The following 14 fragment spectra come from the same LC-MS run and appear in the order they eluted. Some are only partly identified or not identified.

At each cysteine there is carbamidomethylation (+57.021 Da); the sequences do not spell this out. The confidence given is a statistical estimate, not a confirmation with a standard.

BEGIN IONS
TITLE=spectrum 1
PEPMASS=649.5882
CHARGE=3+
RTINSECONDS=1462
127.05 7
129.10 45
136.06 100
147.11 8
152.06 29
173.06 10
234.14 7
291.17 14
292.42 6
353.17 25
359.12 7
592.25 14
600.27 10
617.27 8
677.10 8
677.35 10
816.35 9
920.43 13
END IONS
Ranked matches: {"GDGEKS[+79.9663]DEENEEKEGSK": 0.90}
Error: +0.1 ppm | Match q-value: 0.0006 | Protein match: DNA-directed RNA polymerase III subunit RPC7 (POLR3G, O15318) | Protein positions: 152-168 | Taxon: Homo sapiens | Measured neutral mass: 1945.743 Da
Ion assignments:
129.10  y1-H2O
147.11  y1
173.06  b2
234.14  y2
291.17  y3
359.12  b4
677.35  y6
920.43  y8

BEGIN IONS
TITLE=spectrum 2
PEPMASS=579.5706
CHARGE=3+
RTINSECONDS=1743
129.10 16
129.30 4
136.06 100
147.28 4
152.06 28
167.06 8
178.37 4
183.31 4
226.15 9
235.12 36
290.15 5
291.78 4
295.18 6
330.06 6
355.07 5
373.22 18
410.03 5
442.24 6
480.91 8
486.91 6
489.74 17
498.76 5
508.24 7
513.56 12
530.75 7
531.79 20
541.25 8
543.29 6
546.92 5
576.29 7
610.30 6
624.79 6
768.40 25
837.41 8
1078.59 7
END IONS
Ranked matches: {"HPSS[+79.9663]PCSVKHS[+79.9663]PTR": 0.60, "HPS[+79.9663]SPCSVKHS[+79.9663]PTR": 0.15, "HPSSPCS[+79.9663]VKHS[+79.9663]PTR": 0.10}
Too few site-determining ions to place the modification firmly.
Protein match: Bromodomain-containing protein 1 (BRD1, O95696) | Protein positions: 15-28 | Taxon: Homo sapiens | Measured neutral mass: 1735.690 Da
Ion assignments for the leading candidate:
235.12  b2
290.15  y5-H3PO4++
373.22  y3
442.24  y4-H3PO4
546.92  precursor-H3PO4+++
624.79  y10++

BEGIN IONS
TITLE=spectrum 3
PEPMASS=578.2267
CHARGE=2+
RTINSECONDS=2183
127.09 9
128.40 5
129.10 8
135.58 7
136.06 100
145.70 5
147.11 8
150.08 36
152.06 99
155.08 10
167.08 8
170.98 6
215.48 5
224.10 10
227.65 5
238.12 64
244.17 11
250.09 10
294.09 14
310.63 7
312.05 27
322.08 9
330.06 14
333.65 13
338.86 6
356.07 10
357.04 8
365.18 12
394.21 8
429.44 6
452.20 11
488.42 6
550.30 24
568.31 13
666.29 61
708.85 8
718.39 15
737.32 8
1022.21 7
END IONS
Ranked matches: {"GPS[+79.9663]PAPASS[+79.9663]PK": 0.70, "GPS[+79.9663]PAPAS[+79.9663]SPK": 0.25}
Too few site-determining ions to place the modification firmly.
Protein match: Splicing factor, arginine/serine-rich 19 (SCAF1, Q9H7N4) | Protein positions: 717-727 | Taxon: Homo sapiens | Measured neutral mass: 1154.439 Da
Ion assignments for the leading candidate:
127.09  a2
129.10  y1-H2O
147.11  y1
155.08  b2
224.10  b3-H3PO4
244.17  y2
294.09  a3
322.08  b3
333.65  y6++
452.20  y9-H3PO4++
568.31  y6-H3PO4
666.29  y6
737.32  y7

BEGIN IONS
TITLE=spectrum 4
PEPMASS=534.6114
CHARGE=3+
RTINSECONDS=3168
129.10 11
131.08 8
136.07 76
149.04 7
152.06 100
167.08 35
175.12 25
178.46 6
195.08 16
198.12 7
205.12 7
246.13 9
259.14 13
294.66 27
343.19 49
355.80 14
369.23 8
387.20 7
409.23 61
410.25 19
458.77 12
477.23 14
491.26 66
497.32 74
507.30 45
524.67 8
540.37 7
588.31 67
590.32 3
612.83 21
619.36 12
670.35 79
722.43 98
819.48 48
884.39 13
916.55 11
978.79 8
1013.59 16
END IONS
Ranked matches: {"VS[+79.9663]PPQPPPPQPPRK": 0.90}
Error: -0.2 ppm | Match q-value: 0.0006 | Protein match: Isoform 5 of Splicing factor 1 (SF1, Q15637-5) | Protein positions: 111-124 | Taxon: Homo sapiens | Measured neutral mass: 1600.812 Da
Ion assignments:
129.10  y1-H2O
410.25  y7++
458.77  y8++
491.26  b5-H3PO4
497.32  y4
507.30  y9++
588.31  b6-H3PO4
722.43  y6
819.48  y7
916.55  y8
1013.59  y9

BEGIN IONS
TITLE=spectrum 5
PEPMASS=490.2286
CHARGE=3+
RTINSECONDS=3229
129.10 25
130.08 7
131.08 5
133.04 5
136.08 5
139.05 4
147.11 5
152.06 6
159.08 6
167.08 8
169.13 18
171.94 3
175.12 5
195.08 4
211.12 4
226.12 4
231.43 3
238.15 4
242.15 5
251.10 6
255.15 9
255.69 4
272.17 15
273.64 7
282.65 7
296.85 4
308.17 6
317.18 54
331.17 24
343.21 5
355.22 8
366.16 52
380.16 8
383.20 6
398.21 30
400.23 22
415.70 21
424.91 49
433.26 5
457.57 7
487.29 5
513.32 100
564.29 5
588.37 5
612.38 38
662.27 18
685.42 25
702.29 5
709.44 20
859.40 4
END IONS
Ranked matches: {"ARST[+79.9663]PS[+79.9663]PVLQPR": 0.70, "ARS[+79.9663]TPS[+79.9663]PVLQPR": 0.30}
Too few site-determining ions to place the modification firmly.
Protein match: Histone-lysine N-methyltransferase, H3 lysine-79 specific (DOT1L, Q8TEK3) | Protein positions: 897-908 | Taxon: Homo sapiens | Measured neutral mass: 1467.664 Da
Ion assignments for the leading candidate:
175.12  y1
211.12  b2-NH3
226.12  internal-QP
242.15  internal-LQ
255.15  y2-NH3
272.17  y2
355.22  y6++
380.16  b7-H3PO4++
383.20  y3-NH3
398.21  b4-H3PO4
400.23  y3
457.57  precursor-H3PO4+++
513.32  y4
612.38  y5
662.27  b6-H3PO4
709.44  y6

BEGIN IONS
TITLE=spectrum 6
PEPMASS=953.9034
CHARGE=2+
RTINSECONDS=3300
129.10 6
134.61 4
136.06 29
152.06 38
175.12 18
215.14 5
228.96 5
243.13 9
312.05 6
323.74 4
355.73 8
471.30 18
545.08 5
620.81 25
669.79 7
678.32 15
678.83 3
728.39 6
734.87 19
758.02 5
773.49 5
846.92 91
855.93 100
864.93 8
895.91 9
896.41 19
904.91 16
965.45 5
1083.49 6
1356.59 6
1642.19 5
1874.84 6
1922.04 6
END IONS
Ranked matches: {"EIIDAS[+79.9663]DKEGMS[+79.9663]PAKR": 0.90}
Error: -1.2 ppm | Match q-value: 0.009 | Protein match: Serine/threonine-protein kinase PRP4 homolog (PRP4K, Q13523) | Protein positions: 82-97 | Taxon: Homo sapiens | Measured neutral mass: 1905.792 Da
Ion assignments:
175.12  y1
215.14  a2
243.13  b2
471.30  y4
669.79  y12-H3PO4++
728.39  y7-H3PO4
904.91  precursor-H3PO4++
1083.49  y9

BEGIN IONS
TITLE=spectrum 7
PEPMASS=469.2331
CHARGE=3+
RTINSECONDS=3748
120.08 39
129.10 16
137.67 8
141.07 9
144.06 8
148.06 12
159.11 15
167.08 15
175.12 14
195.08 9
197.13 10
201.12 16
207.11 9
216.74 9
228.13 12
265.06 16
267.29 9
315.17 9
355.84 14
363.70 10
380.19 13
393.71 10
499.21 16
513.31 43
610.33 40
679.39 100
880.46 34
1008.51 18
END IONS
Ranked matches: {"LSVQSNPS[+79.9663]PQLR": 0.98}
Error: +0.9 ppm | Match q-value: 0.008 | Measured neutral mass: 1404.677 Da
Ion assignments:
175.12  y1
201.12  b2
228.13  internal-VQ
265.06  internal-PS[+79.9663]
315.17  internal-SVQ
513.31  y4
679.39  y6-H3PO4
880.46  y8-H3PO4
1008.51  y9-H3PO4

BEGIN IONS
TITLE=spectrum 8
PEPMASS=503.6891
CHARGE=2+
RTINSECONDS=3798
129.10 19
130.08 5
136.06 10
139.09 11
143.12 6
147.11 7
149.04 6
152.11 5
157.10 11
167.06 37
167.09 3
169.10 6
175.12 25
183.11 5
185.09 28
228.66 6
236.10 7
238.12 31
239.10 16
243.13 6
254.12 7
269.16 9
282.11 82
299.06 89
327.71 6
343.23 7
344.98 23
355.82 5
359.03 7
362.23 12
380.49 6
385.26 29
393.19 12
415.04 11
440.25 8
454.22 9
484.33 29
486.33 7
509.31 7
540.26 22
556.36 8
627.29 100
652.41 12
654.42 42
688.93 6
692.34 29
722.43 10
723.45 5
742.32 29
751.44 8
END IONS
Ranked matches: {"S[+79.9663]PDSFSMR": 0.99}
Error: +0.9 ppm | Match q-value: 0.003 | Protein match: X-linked retinitis pigmentosa GTPase regulator (RPGR, Q92834) | Protein positions: 418-425 | Taxon: Homo sapiens | Measured neutral mass: 1005.364 Da
Ion assignments:
175.12  y1
282.11  b3-H3PO4
393.19  y3
540.26  y4
627.29  y5
742.32  y6

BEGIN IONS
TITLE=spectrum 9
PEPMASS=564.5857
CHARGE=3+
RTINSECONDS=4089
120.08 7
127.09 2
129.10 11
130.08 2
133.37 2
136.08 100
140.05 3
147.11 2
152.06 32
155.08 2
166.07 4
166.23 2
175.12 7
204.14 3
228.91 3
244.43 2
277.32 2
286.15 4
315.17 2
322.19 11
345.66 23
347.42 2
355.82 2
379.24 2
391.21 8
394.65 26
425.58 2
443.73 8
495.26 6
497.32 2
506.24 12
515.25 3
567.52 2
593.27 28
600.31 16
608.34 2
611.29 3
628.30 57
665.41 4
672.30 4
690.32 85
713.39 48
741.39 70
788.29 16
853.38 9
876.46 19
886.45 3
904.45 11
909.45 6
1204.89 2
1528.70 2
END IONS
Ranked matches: {"ERPSSAIYPSDS[+79.9663]FR": 0.95}
Error: +0.0 ppm | Protein match: Rho guanine nucleotide exchange factor 2 (ARHGEF2, Q92974) | Protein positions: 118-131 | Taxon: Homo sapiens | Measured neutral mass: 1690.735 Da
Ion assignments:
120.08  immonium F
136.08  immonium Y
175.12  y1
286.15  b2
322.19  y2
345.66  y6-H3PO4++
391.21  y3-H3PO4
394.65  y6++
443.73  b8-H2O++
506.24  y4-H3PO4
593.27  y5-H3PO4
600.31  a6
628.30  b6
690.32  y6-H3PO4
713.39  a7
741.39  b7
788.29  y6
853.38  y7-H3PO4
876.46  a8
904.45  b8

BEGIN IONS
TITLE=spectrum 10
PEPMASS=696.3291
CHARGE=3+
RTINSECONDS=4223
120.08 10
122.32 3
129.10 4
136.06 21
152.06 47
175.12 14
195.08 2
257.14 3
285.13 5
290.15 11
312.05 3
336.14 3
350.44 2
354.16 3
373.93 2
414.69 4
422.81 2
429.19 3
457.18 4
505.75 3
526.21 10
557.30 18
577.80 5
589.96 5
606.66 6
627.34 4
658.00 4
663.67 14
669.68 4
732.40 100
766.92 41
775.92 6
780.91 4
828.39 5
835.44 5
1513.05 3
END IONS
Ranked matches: {"GDFHS[+79.9663]PIVLGRPPNTEDR": 0.90}
Error: +1.0 ppm | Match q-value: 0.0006 | Protein match: Myocyte-specific enhancer factor 2A (MEF2A, Q02078) | Protein positions: 475-492 | Taxon: Homo sapiens | Measured neutral mass: 2085.965 Da
Ion assignments:
120.08  immonium F
175.12  y1
285.13  internal-FH
290.15  y2
414.69  y7++
429.19  a4
457.18  b4
526.21  b5-H3PO4
577.80  y10++
589.96  y15+++
627.34  y11++
663.67  precursor-H3PO4+++
732.40  y13++
766.92  y14-H3PO4++
828.39  y7
835.44  y15-H3PO4++

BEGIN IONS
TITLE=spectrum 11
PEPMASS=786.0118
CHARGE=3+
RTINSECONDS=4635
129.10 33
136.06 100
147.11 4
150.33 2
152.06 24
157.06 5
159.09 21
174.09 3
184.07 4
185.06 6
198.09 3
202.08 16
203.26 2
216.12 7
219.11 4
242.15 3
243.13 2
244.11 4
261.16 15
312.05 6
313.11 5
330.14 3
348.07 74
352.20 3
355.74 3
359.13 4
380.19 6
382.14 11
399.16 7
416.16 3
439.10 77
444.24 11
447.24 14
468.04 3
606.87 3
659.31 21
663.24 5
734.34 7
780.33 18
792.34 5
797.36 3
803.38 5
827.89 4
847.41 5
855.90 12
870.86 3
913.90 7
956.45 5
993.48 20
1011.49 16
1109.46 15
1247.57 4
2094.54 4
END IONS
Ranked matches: {"SNQSLGWGDSSKPVSS[+79.9663]PDWNK": 0.70, "SNQSLGWGDSSKPVS[+79.9663]SPDWNK": 0.20}
Too few site-determining ions to place the modification firmly.
Protein match: Trinucleotide repeat-containing gene 6A protein (TNRC6A, Q8NDV7) | Protein positions: 928-948 | Taxon: Homo sapiens | Measured neutral mass: 2355.014 Da
Ion assignments for the leading candidate:
129.10  y1-H2O
147.11  y1
159.09  immonium W
174.09  a2
184.07  b2-H2O
185.06  b2-NH3
202.08  b2
261.16  y2
313.11  b3-NH3
330.14  b3
359.13  internal-WGD
399.16  b4-H2O
447.24  y3
659.31  y5
663.24  internal-PVSS[+79.9663]PD
780.33  precursor-NH3+++
792.34  y14++
913.90  y16++
1011.49  y9-H3PO4
1109.46  y9
1247.57  b12

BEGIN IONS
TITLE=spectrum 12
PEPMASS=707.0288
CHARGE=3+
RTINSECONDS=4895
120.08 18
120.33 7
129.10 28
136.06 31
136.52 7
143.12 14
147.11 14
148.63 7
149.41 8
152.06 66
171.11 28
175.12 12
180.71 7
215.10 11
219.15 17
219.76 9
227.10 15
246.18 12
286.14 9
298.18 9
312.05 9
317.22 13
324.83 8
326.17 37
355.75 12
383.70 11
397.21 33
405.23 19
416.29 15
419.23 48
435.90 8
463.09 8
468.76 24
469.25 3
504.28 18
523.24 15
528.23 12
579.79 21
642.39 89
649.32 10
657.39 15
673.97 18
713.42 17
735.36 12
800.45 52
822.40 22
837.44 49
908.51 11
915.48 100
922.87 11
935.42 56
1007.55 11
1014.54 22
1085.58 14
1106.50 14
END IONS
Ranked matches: {"S[+79.9663]PSSKPSLAVAVDSAPEVAVK": 0.75, "SPS[+79.9663]SKPSLAVAVDSAPEVAVK": 0.10, "SPSSKPS[+79.9663]LAVAVDSAPEVAVK": 0.05, "SPSS[+79.9663]KPSLAVAVDSAPEVAVK": 0.05}
Too few site-determining ions to place the modification firmly.
Protein match: Pre-mRNA-processing factor 17 (CDC40, O60508) | Protein positions: 43-63 | Taxon: Homo sapiens | Measured neutral mass: 2118.065 Da
Ion assignments for the leading candidate:
129.10  y1-H2O
143.12  internal-AV-CO
147.11  y1
171.11  internal-AV
215.10  internal-VD
227.10  internal-PE
246.18  y2
286.14  internal-AVD
317.22  y3
326.17  internal-PEV
383.70  b8-H3PO4++
397.21  internal-APEV
416.29  y4
419.23  b9-H3PO4++
468.76  b10-H3PO4++
504.28  b11-H3PO4++
642.39  y6
713.42  y7
800.45  y8
837.44  b9-H3PO4
915.48  y9
935.42  b9
1007.55  b11-H3PO4
1014.54  y10
1085.58  y11

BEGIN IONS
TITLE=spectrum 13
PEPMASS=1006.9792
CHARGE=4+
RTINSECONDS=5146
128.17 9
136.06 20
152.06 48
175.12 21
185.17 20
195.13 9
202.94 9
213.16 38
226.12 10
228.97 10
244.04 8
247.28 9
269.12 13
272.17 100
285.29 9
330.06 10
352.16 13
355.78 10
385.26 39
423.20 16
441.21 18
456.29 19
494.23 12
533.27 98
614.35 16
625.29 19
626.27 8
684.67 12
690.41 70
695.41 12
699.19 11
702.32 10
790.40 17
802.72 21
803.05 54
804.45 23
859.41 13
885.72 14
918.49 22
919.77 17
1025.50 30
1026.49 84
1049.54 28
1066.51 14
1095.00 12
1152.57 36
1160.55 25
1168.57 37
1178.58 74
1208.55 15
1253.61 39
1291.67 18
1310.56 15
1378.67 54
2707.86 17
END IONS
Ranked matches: {"IVVGSSVAPGNTAPS[+79.9663]PSSPTSPTSDATTSLEMNNPHAIPR": 0.20, "IVVGSS[+79.9663]VAPGNTAPSPSSPTSPTSDATTSLEMNNPHAIPR": 0.15, "IVVGSSVAPGNTAPSPSS[+79.9663]PTSPTSDATTSLEMNNPHAIPR": 0.15, "IVVGS[+79.9663]SVAPGNTAPSPSSPTSPTSDATTSLEMNNPHAIPR": 0.15}
Too few site-determining ions to place the modification firmly.
Measured neutral mass: 4023.888 Da
Ion assignments for the leading candidate:
175.12  y1
185.17  a2
213.16  b2
226.12  internal-APG
269.12  internal-PGN
272.17  y2
385.26  y3
441.21  internal-PGNTA
456.29  y4
684.67  y19+++
690.41  y6
695.41  b8-H2O
804.45  y7
918.49  y8
1026.49  y19++
1049.54  y9
1160.55  y10-H2O
1178.58  y10
1291.67  y11

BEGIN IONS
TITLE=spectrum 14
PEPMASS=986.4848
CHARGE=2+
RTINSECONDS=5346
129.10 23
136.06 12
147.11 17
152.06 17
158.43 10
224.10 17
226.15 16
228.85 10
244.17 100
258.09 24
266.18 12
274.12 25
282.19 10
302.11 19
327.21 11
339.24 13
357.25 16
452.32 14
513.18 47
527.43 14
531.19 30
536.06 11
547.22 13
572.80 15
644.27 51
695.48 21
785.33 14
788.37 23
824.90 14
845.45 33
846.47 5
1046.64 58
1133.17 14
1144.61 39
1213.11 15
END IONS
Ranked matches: {"[+42.0106]-AAPCGSELPANS[+79.9663]PLKIPK": 0.90}
Error: +0.7 ppm | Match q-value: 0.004 | Protein match: Myb/SANT-like DNA-binding domain-containing protein 2 (MSANTD2, Q6P1R3) | Protein positions: 2-19 | Taxon: Homo sapiens | Measured neutral mass: 1970.955 Da
Ion assignments:
129.10  y1-H2O
147.11  y1
226.15  y2-H2O
244.17  y2
339.24  y3-H2O
357.25  y3
452.32  internal-PLKI
531.19  internal-PCGSE
572.80  y10++
644.27  internal-PCGSEL
695.48  y6
845.45  y7-NH3
1046.64  y10-H3PO4
1144.61  y10

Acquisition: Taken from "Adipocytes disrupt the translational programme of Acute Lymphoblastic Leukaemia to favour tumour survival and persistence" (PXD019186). Species: Homo sapiens. The study asks how bone marrow adipocytes change the signalling of acute lymphoblastic leukaemia cells. Nalm-6 cells were co-cultured with 3T3-L1 adipocytes or pre-adipocytes for 24 or 72 h, then profiled by label-free phosphoproteomics. There were two biological replicates per condition, each injected twice. Sample conditions: strain: Nalm-6; material: leukaemia cells isolated from co-culture; health: acute lymphoblastic leukaemia; medium: RPMI 1640 with 10% FBS; extract: phosphopeptides (TiO2 enrichment). Protease for the digest: trypsin. The instrument used was Q Exactive.